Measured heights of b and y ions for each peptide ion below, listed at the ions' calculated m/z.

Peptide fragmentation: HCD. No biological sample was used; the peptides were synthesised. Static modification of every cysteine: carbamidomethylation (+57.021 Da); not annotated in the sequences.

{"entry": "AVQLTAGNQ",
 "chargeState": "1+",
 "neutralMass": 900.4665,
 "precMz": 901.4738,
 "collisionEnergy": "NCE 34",
 "mz_values": [147.076, 171.113, 261.119, 299.171, 318.141, 389.178, 412.255, 490.226, 513.303, 584.340, 603.310, 641.362, 755.405],
 "intensity_values": [130, 240, 130, 999, 90, 70, 150, 70, 100, 20, 30, 20, 10],
 "label": ["y1", "b2", "y2", "b3", "y3", "y4", "b4", "y5", "b5", "b6", "y6", "b7", "b8"]}

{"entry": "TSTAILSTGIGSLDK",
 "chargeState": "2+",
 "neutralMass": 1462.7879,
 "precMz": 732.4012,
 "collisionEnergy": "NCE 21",
 "mz_values": [147.113, 189.087, 262.140, 290.135, 361.172, 375.224, 439.235, 462.256, 474.256, 519.277, 552.319, 587.340, 587.838, 632.361, 638.361, 674.372, 681.877, 689.383, 775.420, 790.430, 832.441, 877.463, 945.525, 990.547, 1002.547, 1089.579, 1103.631, 1174.668, 1275.715, 1317.690],
 "intensity_values": [30, 70, 80, 60, 370, 50, 10, 150, 569, 270, 60, 310, 10, 90, 170, 80, 10, 360, 30, 300, 30, 969, 60, 999, 60, 20, 310, 110, 60, 20],
 "label": ["y1", "b2", "y2", "b3", "b4", "y3", "y9 2+", "y4", "b5", "y5", "y11 2+", "b6", "y12 2+", "y6", "y13 2+", "b7", "y14 2+", "y7", "b8", "y8", "b9", "y9", "b10", "y10", "b11", "b12", "y11", "y12", "y13", "b14"]}

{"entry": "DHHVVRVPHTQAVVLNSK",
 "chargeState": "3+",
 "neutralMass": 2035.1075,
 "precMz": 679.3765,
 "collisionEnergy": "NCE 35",
 "mz_values": [147.113, 234.145, 253.093, 348.188, 372.699, 390.152, 422.233, 461.272, 489.220, 539.289, 560.340, 589.812, 653.842, 659.409, 689.360, 730.446, 738.895, 744.390, 774.454, 788.429, 823.989, 843.458, 844.971, 892.518, 959.552],
 "intensity_values": [549, 480, 999, 300, 70, 290, 30, 200, 100, 50, 130, 40, 190, 70, 380, 90, 380, 80, 220, 160, 190, 120, 40, 170, 40],
 "label": ["y1", "y2", "b2", "y3", "b6 2+", "b3", "b7 2+", "y4", "b4", "b9 2+", "y5", "b10 2+", "b11 2+", "y6", "b12 2+", "y7", "b13 2+", "b6", "y14 2+", "b14 2+", "y15 2+", "b7", "b15 2+", "y16 2+", "y9"]}

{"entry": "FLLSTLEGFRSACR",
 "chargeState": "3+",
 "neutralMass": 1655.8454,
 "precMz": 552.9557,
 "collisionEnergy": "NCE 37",
 "mz_values": [175.119, 261.160, 335.150, 398.698, 406.187, 427.208, 491.730, 493.219, 548.272, 598.796, 642.312, 698.854, 755.396, 982.452],
 "intensity_values": [210, 250, 20, 20, 20, 210, 50, 60, 70, 150, 669, 999, 160, 20],
 "label": ["y1", "b2", "y2", "y6 2+", "y3", "y7 2+", "y8 2+", "y4", "y9 2+", "y10 2+", "y11 2+", "y12 2+", "y13 2+", "y8"]}

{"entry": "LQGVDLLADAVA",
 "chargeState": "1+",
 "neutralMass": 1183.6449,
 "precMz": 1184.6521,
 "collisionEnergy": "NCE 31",
 "mz_values": [242.150, 299.171, 398.240, 513.267, 626.351, 739.435, 810.472, 925.499, 996.536],
 "intensity_values": [999, 671, 356, 985, 862, 465, 150, 397, 233],
 "label": ["b2", "b3", "b4", "b5", "b6", "b7", "b8", "b9", "b10"]}

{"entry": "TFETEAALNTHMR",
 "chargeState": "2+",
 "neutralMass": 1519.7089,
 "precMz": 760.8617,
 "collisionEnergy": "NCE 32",
 "mz_values": [175.119, 249.123, 306.159, 378.166, 386.200, 421.719, 443.218, 457.237, 479.214, 521.759, 544.266, 572.282, 608.256, 636.804, 658.309, 679.293, 710.338, 750.330, 771.393, 842.430, 863.415, 913.467, 1042.510, 1143.557, 1215.564, 1272.600, 1346.604, 1419.669],
 "intensity_values": [150, 739, 150, 280, 20, 30, 130, 40, 90, 40, 190, 100, 40, 100, 500, 30, 40, 40, 559, 809, 10, 999, 579, 789, 20, 559, 10, 10],
 "label": ["y1", "b2", "y2", "b3", "y6 2+", "y7 2+", "y3", "y8 2+", "b4", "y9 2+", "y4", "y10 2+", "b5", "y11 2+", "y5", "b6", "y12 2+", "b7", "y6", "y7", "b8", "y8", "y9", "y10", "b11", "y11", "b12", "y12"]}

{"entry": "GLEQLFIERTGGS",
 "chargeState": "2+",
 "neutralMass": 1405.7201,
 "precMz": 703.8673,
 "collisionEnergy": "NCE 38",
 "mz_values": [106.050, 163.071, 171.113, 300.155, 321.140, 428.214, 477.242, 541.298, 606.284, 688.366, 719.368, 866.437, 979.521, 1107.579, 1236.622],
 "intensity_values": [30, 40, 450, 200, 50, 90, 340, 50, 450, 20, 539, 999, 390, 120, 60],
 "label": ["y1", "y2", "b2", "b3", "y4", "b4", "y5", "b5", "y6", "b6", "y7", "y8", "y9", "y10", "y11"]}

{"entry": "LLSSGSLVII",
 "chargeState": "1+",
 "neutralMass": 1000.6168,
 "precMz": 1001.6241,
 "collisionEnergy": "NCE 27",
 "mz_values": [227.175, 245.186, 314.207, 458.261, 545.293, 658.377, 757.445, 775.456, 870.529],
 "intensity_values": [50, 50, 40, 100, 380, 539, 999, 30, 260],
 "label": ["b2", "y2", "b3", "b5", "b6", "b7", "b8", "y8", "b9"]}

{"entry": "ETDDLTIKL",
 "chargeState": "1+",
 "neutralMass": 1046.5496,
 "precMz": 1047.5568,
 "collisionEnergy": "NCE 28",
 "mz_values": [260.197, 373.281, 461.151, 474.329, 574.235, 587.413, 675.283, 702.440, 788.367, 817.467, 916.462, 918.514],
 "intensity_values": [680, 340, 489, 468, 446, 383, 999, 319, 404, 106, 149, 106],
 "label": ["y2", "y3", "b4", "y4", "b5", "y5", "b6", "y6", "b7", "y7", "b8", "y8"]}

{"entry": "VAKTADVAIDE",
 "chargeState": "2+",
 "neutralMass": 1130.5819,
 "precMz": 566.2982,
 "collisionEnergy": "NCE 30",
 "mz_values": [148.060, 171.113, 263.087, 299.208, 343.198, 376.171, 378.716, 447.209, 471.293, 492.772, 586.320, 685.388, 756.425, 869.509, 961.484, 984.536, 1032.521],
 "intensity_values": [242, 50, 999, 40, 40, 71, 71, 30, 50, 20, 212, 252, 575, 232, 40, 81, 20],
 "label": ["y1", "b2", "y2", "b3", "b7 2+", "y3", "b8 2+", "y4", "b5", "b10 2+", "b6", "b7", "b8", "b9", "y9", "b10", "y10"]}

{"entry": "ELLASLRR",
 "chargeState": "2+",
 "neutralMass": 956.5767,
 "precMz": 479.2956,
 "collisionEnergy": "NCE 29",
 "mz_values": [175.119, 243.134, 266.172, 301.690, 331.220, 356.218, 358.232, 414.774, 444.304, 531.336, 602.373, 715.457, 783.472],
 "intensity_values": [749, 679, 20, 80, 30, 170, 470, 999, 70, 250, 470, 320, 460],
 "label": ["y1", "b2", "y4 2+", "y5 2+", "y2", "b3", "y6 2+", "y7 2+", "y3", "y4", "y5", "y6", "b7"]}

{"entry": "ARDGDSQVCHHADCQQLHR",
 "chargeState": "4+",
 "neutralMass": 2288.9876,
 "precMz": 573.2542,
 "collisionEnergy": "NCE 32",
 "mz_values": [156.593, 175.119, 312.178, 365.659, 415.194, 421.208, 425.262, 483.869, 514.241, 515.221, 537.213, 553.320, 579.899, 582.770, 592.599, 602.253, 622.585, 632.268, 651.299, 681.379, 725.300, 730.311, 731.315, 780.849, 805.315, 829.380, 841.410, 869.344, 933.374, 956.437, 1027.474],
 "intensity_values": [95, 571, 666, 143, 95, 190, 904, 428, 143, 951, 143, 809, 571, 523, 143, 190, 190, 333, 476, 143, 571, 999, 809, 428, 333, 333, 143, 380, 190, 95, 190],
 "label": ["y2 2+", "y1", "y2", "b7 2+", "b8 2+", "y6 2+", "y3", "b13 3+", "y8 2+", "b5", "b14 3+", "y4", "b15 3+", "y9 2+", "y14 3+", "b6", "b16 3+", "b11 2+", "y10 2+", "y5", "b13 2+", "b7", "y11 2+", "y12 2+", "b14 2+", "b8", "y6", "b15 2+", "b16 2+", "y7", "y8"]}

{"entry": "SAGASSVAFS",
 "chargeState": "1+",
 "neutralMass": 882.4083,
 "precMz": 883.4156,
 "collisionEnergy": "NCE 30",
 "mz_values": [159.076, 216.098, 253.118, 287.135, 324.155, 374.167, 423.224, 461.199, 510.256, 560.267, 597.288, 631.305, 725.346, 778.373],
 "intensity_values": [166, 642, 285, 999, 107, 595, 59, 369, 24, 440, 36, 357, 36, 83],
 "label": ["b2", "b3", "y2", "b4", "y3", "b5", "y4", "b6", "y5", "b7", "y6", "b8", "y8", "b9"]}

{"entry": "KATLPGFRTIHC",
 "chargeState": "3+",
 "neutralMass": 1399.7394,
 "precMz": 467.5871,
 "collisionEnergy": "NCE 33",
 "mz_values": [179.048, 200.139, 301.187, 316.107, 429.191, 445.719, 486.785, 494.245, 530.239, 543.327, 550.787, 601.311, 611.856, 636.830, 686.340, 833.409, 890.430, 987.483, 1100.567],
 "intensity_values": [619, 50, 20, 240, 10, 20, 30, 999, 20, 40, 110, 40, 30, 100, 20, 20, 90, 539, 30],
 "label": ["y1", "b2", "b3", "y2", "y3", "y7 2+", "b9 2+", "y8 2+", "y4", "b10 2+", "y9 2+", "y10 2+", "b11 2+", "y11 2+", "y5", "y6", "y7", "y8", "y9"]}